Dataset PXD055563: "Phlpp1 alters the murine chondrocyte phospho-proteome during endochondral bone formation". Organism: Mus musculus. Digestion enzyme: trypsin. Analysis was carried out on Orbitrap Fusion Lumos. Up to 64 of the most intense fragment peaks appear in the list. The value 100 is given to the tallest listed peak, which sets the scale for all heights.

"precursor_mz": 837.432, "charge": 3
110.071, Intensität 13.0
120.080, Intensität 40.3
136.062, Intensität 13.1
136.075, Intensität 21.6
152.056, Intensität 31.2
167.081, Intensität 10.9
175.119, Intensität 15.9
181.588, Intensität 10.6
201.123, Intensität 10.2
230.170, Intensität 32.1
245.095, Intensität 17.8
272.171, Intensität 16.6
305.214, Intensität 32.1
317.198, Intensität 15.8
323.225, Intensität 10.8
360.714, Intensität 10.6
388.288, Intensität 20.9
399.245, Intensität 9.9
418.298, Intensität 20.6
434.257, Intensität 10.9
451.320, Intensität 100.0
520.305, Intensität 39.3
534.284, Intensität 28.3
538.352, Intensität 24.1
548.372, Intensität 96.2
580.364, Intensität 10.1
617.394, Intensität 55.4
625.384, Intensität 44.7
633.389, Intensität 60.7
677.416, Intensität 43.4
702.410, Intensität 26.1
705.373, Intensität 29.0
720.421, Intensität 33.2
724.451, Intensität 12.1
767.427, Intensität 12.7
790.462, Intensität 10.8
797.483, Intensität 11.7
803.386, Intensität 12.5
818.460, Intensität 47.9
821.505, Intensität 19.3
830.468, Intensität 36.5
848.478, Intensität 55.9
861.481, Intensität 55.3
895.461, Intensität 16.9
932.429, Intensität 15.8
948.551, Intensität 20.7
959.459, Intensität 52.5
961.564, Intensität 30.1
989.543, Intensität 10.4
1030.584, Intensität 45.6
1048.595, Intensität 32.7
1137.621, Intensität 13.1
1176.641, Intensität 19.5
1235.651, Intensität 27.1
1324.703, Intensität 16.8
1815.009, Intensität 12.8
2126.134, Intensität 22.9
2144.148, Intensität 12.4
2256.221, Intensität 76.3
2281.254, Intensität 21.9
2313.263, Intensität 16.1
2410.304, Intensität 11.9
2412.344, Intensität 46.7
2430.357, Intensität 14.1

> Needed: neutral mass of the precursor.
With 1.00728 as the proton mass, (m/z − 1.00728) × 3 = 2509.274 Da.

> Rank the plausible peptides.
(tmtpro)-GSALSQLSFEVGAPM(ox)S(ph)PK(tmtpro) - very strong, 99%

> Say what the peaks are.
{"120.080": "imm F", "201.123": "LS internal", "245.095": "PM(ox) internal", "305.214": "whole tag", "451.320": "y(1)", "520.305": "b(3)", "548.372": "y(2)", "617.394": "y(3)-H3PO4", "633.389": "b(4)", "702.410": "b(5)-H2O", "720.421": "b(5)", "830.468": "b(6)-H2O", "848.478": "b(6)", "861.481": "y(5)-H3PO4", "895.461": "y(5)-CH4SO", "959.459": "y(5)", "961.564": "b(7)", "989.543": "y(7)-H3PO4", "1030.584": "b(8)-H2O", "1048.595": "b(8)", "1324.703": "b(10)"}

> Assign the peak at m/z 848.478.
Ion: b(6). m/z: 848.478. Corresponds to the first 6 residues (GSALSQ), charge 1+.

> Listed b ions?
b3, b4, b5, b6, b7, b8 and b10.